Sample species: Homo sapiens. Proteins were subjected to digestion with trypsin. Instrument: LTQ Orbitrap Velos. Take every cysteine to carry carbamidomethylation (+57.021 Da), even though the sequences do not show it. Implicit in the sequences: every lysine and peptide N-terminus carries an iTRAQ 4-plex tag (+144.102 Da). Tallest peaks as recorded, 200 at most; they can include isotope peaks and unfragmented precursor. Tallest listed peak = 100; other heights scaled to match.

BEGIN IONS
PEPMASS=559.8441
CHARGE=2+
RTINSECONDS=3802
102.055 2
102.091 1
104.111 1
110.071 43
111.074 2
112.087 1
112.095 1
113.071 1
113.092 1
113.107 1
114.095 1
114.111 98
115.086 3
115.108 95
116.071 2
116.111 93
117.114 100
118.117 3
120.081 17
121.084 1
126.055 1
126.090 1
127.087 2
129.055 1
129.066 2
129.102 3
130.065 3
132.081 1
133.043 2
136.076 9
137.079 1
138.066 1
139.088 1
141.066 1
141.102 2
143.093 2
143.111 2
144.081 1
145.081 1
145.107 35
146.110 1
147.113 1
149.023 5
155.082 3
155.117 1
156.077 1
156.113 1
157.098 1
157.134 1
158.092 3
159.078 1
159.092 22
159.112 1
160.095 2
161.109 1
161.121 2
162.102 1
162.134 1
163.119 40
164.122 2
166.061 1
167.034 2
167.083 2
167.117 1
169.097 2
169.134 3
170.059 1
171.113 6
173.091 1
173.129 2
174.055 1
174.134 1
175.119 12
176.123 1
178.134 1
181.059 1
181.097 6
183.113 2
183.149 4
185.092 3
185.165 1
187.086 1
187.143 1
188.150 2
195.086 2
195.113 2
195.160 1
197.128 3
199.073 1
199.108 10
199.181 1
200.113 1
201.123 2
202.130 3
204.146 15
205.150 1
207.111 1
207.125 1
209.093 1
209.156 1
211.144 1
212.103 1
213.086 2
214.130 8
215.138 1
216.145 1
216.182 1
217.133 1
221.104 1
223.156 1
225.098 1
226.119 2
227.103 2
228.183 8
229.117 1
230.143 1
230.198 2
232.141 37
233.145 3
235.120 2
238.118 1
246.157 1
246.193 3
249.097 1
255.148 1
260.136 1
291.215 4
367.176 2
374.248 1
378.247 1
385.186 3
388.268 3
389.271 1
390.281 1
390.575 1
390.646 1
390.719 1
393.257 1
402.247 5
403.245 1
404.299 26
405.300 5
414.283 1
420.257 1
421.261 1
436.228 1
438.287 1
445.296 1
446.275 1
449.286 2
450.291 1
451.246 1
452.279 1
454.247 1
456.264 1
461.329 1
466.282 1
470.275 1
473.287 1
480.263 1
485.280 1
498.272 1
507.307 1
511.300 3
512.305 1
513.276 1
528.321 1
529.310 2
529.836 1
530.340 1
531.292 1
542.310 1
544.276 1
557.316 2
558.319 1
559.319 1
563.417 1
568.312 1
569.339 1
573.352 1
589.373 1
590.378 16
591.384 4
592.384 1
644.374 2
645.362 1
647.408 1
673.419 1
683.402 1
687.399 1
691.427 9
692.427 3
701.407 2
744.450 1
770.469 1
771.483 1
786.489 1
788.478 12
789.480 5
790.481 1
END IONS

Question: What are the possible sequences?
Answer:
1. SVPTWLK - 98%

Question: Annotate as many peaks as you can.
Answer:
reporter ion: 114.111
reporter ion: 115.108
reporter ion: 116.111
reporter ion: 117.114
reporter ion iso1: 118.117
tag ion: 145.107
tag ion iso1: 146.110
immonium W: 159.092
immonium W iso1: 160.095
a1: 204.146
a1 iso1: 205.150
b1: 232.141
b1 iso1: 233.145
y1: 291.215
PTW-H2O internal: 367.176
PTW internal: 385.186
y2: 404.299
y2 iso1: 405.300
PTWL internal: 498.272
b4-H2O: 511.300
b4-H2O iso1: 512.305
b4: 529.310
y3-NH3: 573.352
y3: 590.378
y3 iso1: 591.384
y3 iso2: 592.384
y4-H2O: 673.419
y4: 691.427
y4 iso1: 692.427
y5-H2O: 770.469
y5: 788.478
y5 iso1: 789.480
y5 iso2: 790.481

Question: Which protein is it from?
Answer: Small ribosomal subunit protein uS15 (RPS13, P62277), residues 21 to 27.

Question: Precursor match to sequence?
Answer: With a calculated m/z of 559.8442, the error comes to -0.2 ppm.

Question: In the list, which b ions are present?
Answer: b1 and b4.